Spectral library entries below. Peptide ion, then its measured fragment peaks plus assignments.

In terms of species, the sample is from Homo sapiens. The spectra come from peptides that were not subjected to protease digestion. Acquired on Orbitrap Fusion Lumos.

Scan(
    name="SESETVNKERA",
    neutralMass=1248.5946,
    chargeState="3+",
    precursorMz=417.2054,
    Mz=np.array([102.06, 110.07, 122.08, 126.06, 129.10, 144.07, 154.05, 171.08, 172.06, 173.13, 178.15, 189.09, 199.07, 201.12, 207.13, 213.09, 217.08, 226.12, 246.16, 260.97, 278.98, 300.12, 300.66, 310.10, 318.13, 328.11, 375.20, 399.19, 399.33, 400.23, 404.74, 411.15, 411.20, 429.16, 455.74, 472.74, 503.30, 537.27, 546.30, 600.31, 617.34, 628.31, 699.38, 716.41, 746.42, 799.45, 800.43, 817.46, 928.48, 946.50, 962.49, 1014.62, 1015.52, 1033.53, 1126.55, 1144.56, 1151.68, 1162.57, 1172.62, 1184.56, 1267.73, 1284.75, 1421.81, 1520.88]),
    h=np.array([6, 6, 6, 20, 10, 4, 17, 19, 2, 7, 9, 82, 4, 4, 3, 2, 44, 3, 6, 2, 2, 10, 2, 2, 12, 2, 13, 3, 2, 6, 3, 3, 2, 4, 2, 2, 20, 2, 3, 10, 83, 4, 5, 43, 3, 2, 4, 94, 15, 18, 16, 10, 18, 100, 13, 26, 9, 13, 4, 4, 4, 9, 17, 3]),
    assignment=["E immonium", "", "", "", "", "", "", "", "", "int(TV-CO)", "", "a2", "b2-H2O", "int(TV)", "", "", "b2", "", "y2", "", "", "int(SET-H2O)", "y5-NH3^2", "", "int(SET)", "", "y3", "", "", "y7-H2O^2", "", "", "p-H2O^3", "", "", "", "y4", "", "", "y5-NH3", "y5", "", "y6-NH3", "y6", "", "y7-H2O", "y7-NH3", "y7", "y8-H2O", "y8", "", "", "y9-H2O", "y9", "", "y10-H2O", "", "y10", "", "", "", "", "", ""]
)
ID confidence: high, 99%

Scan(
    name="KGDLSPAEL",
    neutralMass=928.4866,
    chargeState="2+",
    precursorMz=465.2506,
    Mz=np.array([102.06, 104.07, 110.07, 116.07, 120.08, 122.08, 129.10, 132.10, 136.08, 141.10, 169.10, 171.11, 178.15, 184.07, 189.09, 197.13, 200.14, 201.09, 201.12, 215.14, 217.08, 217.14, 226.16, 240.14, 243.13, 248.97, 261.15, 285.23, 285.67, 290.66, 298.14, 308.98, 316.15, 335.18, 344.11, 344.15, 344.21, 362.22, 370.17, 371.24, 413.19, 414.24, 429.24, 429.26, 447.17, 447.21, 447.27, 473.27, 483.26, 501.27, 502.24, 508.07, 598.32, 612.34, 615.33, 641.36, 651.35, 669.36, 688.39, 712.35, 714.40, 770.41, 780.39, 798.40]),
    h=np.array([13, 5, 4, 3, 5, 7, 38, 38, 3, 3, 4, 2, 11, 3, 4, 7, 2, 4, 2, 4, 7, 2, 2, 2, 33, 2, 4, 3, 4, 4, 11, 7, 4, 2, 8, 2, 3, 4, 4, 2, 2, 5, 7, 3, 2, 3, 4, 3, 22, 38, 4, 2, 10, 2, 3, 7, 8, 84, 3, 2, 3, 7, 18, 100]),
    assignment=["E immonium", "", "", "", "", "", "", "y1", "", "", "b2-NH3", "", "", "", "", "", "", "int(AE)", "int(LS)", "", "", "", "", "", "y2-H2O", "", "y2", "", "", "b6-H2O^2", "int(PAE)", "", "int(DLS)", "b7^2", "", "", "", "", "", "", "", "b4", "y4", "", "", "", "", "a5", "b5-H2O", "b5", "", "", "b6", "", "", "a7", "b7-H2O", "b7", "", "", "", "a8", "b8-H2O", "b8"]
)
ID confidence: high, 99%

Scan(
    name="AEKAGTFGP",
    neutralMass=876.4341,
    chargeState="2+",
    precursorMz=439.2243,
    Mz=np.array([102.06, 116.07, 120.08, 122.08, 129.10, 155.08, 173.09, 178.15, 201.09, 203.13, 231.15, 240.14, 311.17, 318.19, 320.16, 329.18, 331.18, 340.20, 349.19, 358.21, 359.17, 363.17, 368.19, 377.18, 382.21, 386.20, 400.22, 416.19, 421.17, 434.20, 457.24, 477.28, 487.27, 505.28, 533.27, 534.31, 540.28, 544.29, 558.29, 562.30, 597.30, 604.31, 615.31, 616.31, 634.32, 642.32, 655.32, 659.35, 660.34, 669.34, 673.33, 677.36, 687.35, 691.34, 701.33, 705.36, 726.36, 734.38, 744.37, 762.38, 775.39, 788.40, 806.41, 938.47]),
    h=np.array([4, 66, 11, 2, 16, 6, 100, 3, 10, 2, 2, 3, 2, 2, 3, 2, 2, 3, 2, 3, 5, 2, 2, 4, 3, 3, 4, 4, 9, 4, 5, 4, 6, 9, 2, 2, 6, 5, 8, 14, 2, 2, 3, 4, 3, 2, 2, 6, 2, 2, 3, 67, 7, 2, 3, 13, 3, 2, 8, 14, 2, 4, 14, 2]),
    assignment=["E immonium", "y1", "F immonium", "", "", "y2-H2O", "y2", "", "b2", "", "", "", "b3-H2O", "", "y3", "b3", "", "", "", "int(KAGT)", "", "int(GTFG)", "", "int(AGTF)", "b4-H2O", "int(EKAG)", "b4", "", "", "", "b5", "", "", "", "", "", "b6-H2O", "", "b6", "", "", "", "", "", "", "", "", "y7-H2O", "y7-NH3", "", "", "y7", "b7-H2O", "", "", "b7", "", "a8", "b8-H2O", "b8", "", "y8-H2O", "y8", ""]
)
ID confidence: high, 99%

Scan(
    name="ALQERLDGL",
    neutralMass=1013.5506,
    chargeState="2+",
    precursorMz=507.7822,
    Mz=np.array([101.07, 102.06, 104.07, 110.07, 116.07, 120.08, 122.08, 129.10, 132.10, 136.08, 143.12, 157.13, 165.06, 166.09, 178.15, 182.08, 185.13, 189.12, 242.15, 277.12, 295.17, 304.15, 313.19, 327.20, 439.20, 472.29, 490.19, 490.30, 514.26, 572.27, 573.34, 575.35, 598.33, 607.29, 625.30, 642.32, 644.25, 682.32, 683.42, 684.37, 687.29, 692.38, 699.34, 702.38, 711.42, 719.34, 720.37, 734.38, 749.40, 755.41, 787.42, 795.40, 805.46, 812.43, 813.41, 826.44, 830.44, 833.45, 848.38, 883.47, 893.24, 908.49, 943.52, 1179.14]),
    h=np.array([3, 1, 3, 1, 2, 6, 2, 8, 4, 4, 2, 37, 2, 4, 8, 7, 12, 6, 2, 3, 2, 1, 2, 1, 2, 2, 1, 8, 2, 2, 6, 1, 4, 3, 3, 7, 4, 4, 1, 3, 2, 2, 2, 32, 4, 2, 13, 1, 4, 1, 1, 1, 2, 26, 17, 14, 100, 7, 2, 10, 1, 1, 11, 2]),
    assignment=["Q immonium", "E immonium", "", "", "", "", "", "", "y1", "", "", "a2", "", "", "", "", "b2", "y2", "int(LQ)", "", "", "y3", "b3", "", "", "", "", "", "int(ERLD)", "", "y5", "", "b5", "", "", "", "", "", "a6", "y6-H2O", "", "", "", "y6", "b6", "", "", "", "", "", "", "", "", "y7-H2O", "y7-NH3", "b7", "y7", "", "", "b8", "", "", "y8", ""]
)
ID confidence: high, 99%

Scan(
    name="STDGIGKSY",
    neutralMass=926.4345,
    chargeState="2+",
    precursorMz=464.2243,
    Mz=np.array([104.07, 110.07, 116.07, 120.08, 122.08, 129.10, 136.08, 143.08, 161.09, 169.10, 171.08, 173.09, 178.15, 182.08, 184.07, 186.12, 189.09, 199.07, 201.09, 214.99, 217.08, 226.16, 248.97, 257.12, 258.15, 269.11, 273.16, 274.10, 286.10, 286.14, 299.21, 304.11, 308.98, 326.99, 341.18, 343.13, 343.16, 356.23, 361.14, 397.21, 420.71, 428.23, 436.22, 443.26, 446.23, 446.24, 453.25, 454.23, 461.27, 471.26, 511.33, 558.29, 567.32, 596.36, 624.34, 641.33, 721.35, 727.40, 739.36, 746.37, 840.41, 909.43, 926.57, 1030.56]),
    h=np.array([7, 5, 29, 4, 11, 57, 11, 30, 52, 3, 21, 8, 19, 11, 4, 68, 51, 4, 8, 3, 9, 10, 4, 3, 5, 12, 6, 4, 17, 8, 4, 5, 14, 4, 4, 7, 8, 5, 15, 13, 3, 3, 5, 8, 8, 4, 4, 73, 4, 7, 5, 23, 12, 4, 57, 3, 17, 5, 100, 9, 6, 13, 8, 4]),
    assignment=["", "", "", "", "", "", "Y immonium", "", "a2", "", "b2-H2O", "", "", "y1", "", "int(GK)", "b2", "int(TD-H2O)", "", "", "int(TD)", "", "", "", "", "y2", "int(GKS)", "int(TDG)", "b3-H2O", "int(DGI)", "int(IGK)", "b3", "", "", "", "b4-H2O", "int(DGIG)", "int(GIGK)", "b4", "y3", "y8^2", "", "y4-H2O", "", "", "", "", "y4", "", "", "", "", "y5", "", "y6", "b7-H2O", "y7-H2O", "", "y7", "b8", "y8", "", "", ""]
)
ID confidence: high, 99%